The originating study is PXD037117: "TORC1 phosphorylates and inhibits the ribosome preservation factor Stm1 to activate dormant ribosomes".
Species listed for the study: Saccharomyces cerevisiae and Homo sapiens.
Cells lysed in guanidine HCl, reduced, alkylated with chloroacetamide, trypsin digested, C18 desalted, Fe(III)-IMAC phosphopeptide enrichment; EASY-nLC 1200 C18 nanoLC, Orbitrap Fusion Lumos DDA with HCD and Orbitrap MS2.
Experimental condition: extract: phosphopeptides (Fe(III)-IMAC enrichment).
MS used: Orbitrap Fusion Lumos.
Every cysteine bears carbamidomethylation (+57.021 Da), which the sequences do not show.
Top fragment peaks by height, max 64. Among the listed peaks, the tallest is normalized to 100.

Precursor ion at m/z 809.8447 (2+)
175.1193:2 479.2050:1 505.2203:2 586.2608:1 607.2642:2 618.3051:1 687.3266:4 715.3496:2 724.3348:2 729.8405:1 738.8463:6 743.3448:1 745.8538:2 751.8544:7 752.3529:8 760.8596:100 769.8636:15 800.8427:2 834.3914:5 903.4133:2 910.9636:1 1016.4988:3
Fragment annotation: no assignments
First choice: no confident match